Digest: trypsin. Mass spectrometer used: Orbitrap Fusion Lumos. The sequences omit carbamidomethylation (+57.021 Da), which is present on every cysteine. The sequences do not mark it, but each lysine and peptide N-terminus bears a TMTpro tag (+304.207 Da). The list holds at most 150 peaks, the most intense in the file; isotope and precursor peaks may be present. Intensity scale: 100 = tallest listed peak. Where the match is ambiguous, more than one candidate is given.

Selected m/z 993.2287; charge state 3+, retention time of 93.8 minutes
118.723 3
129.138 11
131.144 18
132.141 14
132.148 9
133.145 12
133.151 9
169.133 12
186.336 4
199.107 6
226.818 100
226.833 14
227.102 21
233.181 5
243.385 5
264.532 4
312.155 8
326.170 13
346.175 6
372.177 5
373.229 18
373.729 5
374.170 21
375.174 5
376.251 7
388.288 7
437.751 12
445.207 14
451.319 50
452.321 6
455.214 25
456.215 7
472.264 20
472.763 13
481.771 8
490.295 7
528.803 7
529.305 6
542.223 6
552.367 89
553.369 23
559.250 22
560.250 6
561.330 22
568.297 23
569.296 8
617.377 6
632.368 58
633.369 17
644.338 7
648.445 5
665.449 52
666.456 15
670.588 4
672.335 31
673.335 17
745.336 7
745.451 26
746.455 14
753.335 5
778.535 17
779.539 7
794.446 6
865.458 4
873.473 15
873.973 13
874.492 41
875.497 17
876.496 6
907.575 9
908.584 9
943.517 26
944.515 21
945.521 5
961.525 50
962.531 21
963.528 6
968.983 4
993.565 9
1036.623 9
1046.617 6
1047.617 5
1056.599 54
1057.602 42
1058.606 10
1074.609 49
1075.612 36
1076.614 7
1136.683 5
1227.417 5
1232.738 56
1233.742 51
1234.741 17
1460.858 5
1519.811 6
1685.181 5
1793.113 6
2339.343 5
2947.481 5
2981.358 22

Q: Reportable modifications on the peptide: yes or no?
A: No modifications to list.

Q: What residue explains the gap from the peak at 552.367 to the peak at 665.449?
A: Observed 113.082, residue mass 113.084, matched to leucine or isoleucine (L/I).

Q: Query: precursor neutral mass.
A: Using (m/z − 1.00728) × 3, the mass is 2976.664 Da.

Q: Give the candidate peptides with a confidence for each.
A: ANAALESLPEFANLPVEELITK
Reliability: 99%

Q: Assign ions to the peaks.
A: 129.138: tag reporter, 131.144: tag reporter, 132.141: tag reporter, 132.148: tag reporter, 133.145: tag reporter, 133.151: tag reporter, 199.107: internal PE-CO, 227.102: internal PE, 326.170: internal PVE, 372.177: internal EEL, 374.170: internal PEF, 375.174: internal PEF+i, 376.251: b1, 445.207: internal PEFA, 451.319: y1, 452.321: y1+i, 455.214: internal PVEE, 456.215: internal PVEE+i, 490.295: b2, 552.367: y2, 553.369: y2+i, 559.250: internal PEFAN, 560.250: internal PEFAN+i, 561.330: b3, 568.297: internal PVEEL, 569.296: internal PVEEL+i, 632.368: b4, 633.369: b4+i, 665.449: y3, 666.456: y3+i, 672.335: internal PEFANL, 673.335: internal PEFANL+i, 745.451: b5, 746.455: b5+i, 778.535: y4, 779.539: y4+i, 874.492: b6, 875.497: b6+i, 876.496: b6+2i, 907.575: y5, 908.584: y5+i, 943.517: b7-H2O, 944.515: b7-H2O+i, 945.521: b7-H2O+2i, 961.525: b7, 962.531: b7+i, 963.528: b7+2i, 1036.623: y6, 1046.617: a8, 1047.617: a8+i, 1056.599: b8-H2O, 1057.602: b8-H2O+i, 1058.606: b8-H2O+2i, 1074.609: b8, 1075.612: b8+i, 1076.614: b8+2i, 1232.738: y8, 1233.742: y8+i, 1234.741: y8+2i

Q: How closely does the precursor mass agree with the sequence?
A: Expected m/z 993.2296; deviation -0.9 ppm.

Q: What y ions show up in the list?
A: y1, y2, y3, y4, y5, y6 and y8.

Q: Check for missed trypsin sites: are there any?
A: No, none.